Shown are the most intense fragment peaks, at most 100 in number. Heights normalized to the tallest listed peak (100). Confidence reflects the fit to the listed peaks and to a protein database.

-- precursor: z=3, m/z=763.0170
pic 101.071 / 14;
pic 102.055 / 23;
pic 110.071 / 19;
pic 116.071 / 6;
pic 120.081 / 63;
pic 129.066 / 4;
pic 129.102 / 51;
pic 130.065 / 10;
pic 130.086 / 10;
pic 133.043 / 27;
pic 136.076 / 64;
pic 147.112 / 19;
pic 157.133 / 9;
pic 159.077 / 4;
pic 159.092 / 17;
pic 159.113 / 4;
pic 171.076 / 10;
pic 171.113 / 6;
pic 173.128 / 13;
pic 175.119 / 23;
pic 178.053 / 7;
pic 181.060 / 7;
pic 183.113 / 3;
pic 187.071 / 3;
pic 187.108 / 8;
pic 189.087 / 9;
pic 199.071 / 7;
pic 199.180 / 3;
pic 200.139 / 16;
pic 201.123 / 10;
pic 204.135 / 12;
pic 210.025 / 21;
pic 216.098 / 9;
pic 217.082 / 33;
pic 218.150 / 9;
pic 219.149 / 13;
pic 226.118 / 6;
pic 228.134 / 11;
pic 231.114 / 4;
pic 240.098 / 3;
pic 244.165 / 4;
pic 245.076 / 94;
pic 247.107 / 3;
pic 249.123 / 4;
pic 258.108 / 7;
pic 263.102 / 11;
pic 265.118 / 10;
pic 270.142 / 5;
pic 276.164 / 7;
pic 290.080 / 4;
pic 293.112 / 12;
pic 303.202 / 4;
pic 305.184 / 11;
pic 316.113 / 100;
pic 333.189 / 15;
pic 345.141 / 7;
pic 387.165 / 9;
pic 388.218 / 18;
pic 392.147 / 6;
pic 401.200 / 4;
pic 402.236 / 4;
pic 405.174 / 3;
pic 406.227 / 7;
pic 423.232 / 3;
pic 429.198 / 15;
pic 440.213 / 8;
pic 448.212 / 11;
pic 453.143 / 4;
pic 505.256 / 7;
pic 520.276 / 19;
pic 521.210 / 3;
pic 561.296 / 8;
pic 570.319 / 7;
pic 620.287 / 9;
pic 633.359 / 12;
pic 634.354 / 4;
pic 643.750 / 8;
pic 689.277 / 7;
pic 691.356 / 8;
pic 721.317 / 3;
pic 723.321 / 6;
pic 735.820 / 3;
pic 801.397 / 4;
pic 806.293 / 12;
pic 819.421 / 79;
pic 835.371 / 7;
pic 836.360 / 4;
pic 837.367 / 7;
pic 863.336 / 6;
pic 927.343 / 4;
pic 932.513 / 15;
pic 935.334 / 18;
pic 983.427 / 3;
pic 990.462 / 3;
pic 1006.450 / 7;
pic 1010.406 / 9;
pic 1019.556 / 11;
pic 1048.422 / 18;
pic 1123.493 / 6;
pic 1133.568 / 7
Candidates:
- DEAIYEC(+57.02)TATNSLGEINTSAK [0.99]
Calculated mass: 2286.0322 Da
Intensity explained: 57%
Bonds covered: 14 of 20
From protein: Receptor-type tyrosine-protein phosphatase F (PTPRF, P10586)
Protein positions: 101-121
Species: Homo sapiens
Residues the ladder does not order: D1-E2, Y5-E6, C7-T10, G14-E15
Fragment annotation: 102.055 (imm E); 129.102 (y(1)-H2O); 130.086 (y(1)-NH3); 133.043 (imm C(cam)); 136.076 (imm Y); 147.112 (y(1)); 159.077 (internal-SA); 171.076 (internal-TS-H2O); 171.113 (internal-LG); 187.071 (internal-GE); 189.087 (internal-TS); 200.139 (y(2)-H2O); 201.123 (y(2)-NH3); 216.098 (internal-TN); 217.082 (a(2)); 218.150 (y(2)); 228.134 (internal-IN); 245.076 (b(2)); 265.118 (internal-YE-CO); 290.080 (internal-EC(+57.02)); 293.112 (internal-YE); 305.184 (y(3)); 316.113 (b(3)); 388.218 (y(4)-H2O); 401.200 (a(4)); 406.227 (y(4)); 429.198 (b(4)); 453.143 (internal-YEC(+57.02)); 520.276 (y(5)); 633.359 (y(6)); 721.317 (b(6)); 801.397 (y(8)-H2O); 819.421 (y(8)); 863.336 (b(7)-H2O); 932.513 (y(9)); 1019.556 (y(10)); 1133.568 (y(11))

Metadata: The sample was prepared from Homo sapiens. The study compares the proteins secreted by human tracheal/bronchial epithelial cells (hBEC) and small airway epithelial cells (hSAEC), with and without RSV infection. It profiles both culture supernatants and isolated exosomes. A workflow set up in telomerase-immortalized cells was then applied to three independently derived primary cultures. The proteins were cleaved with trypsin. MS2 fragmentation method: HCD.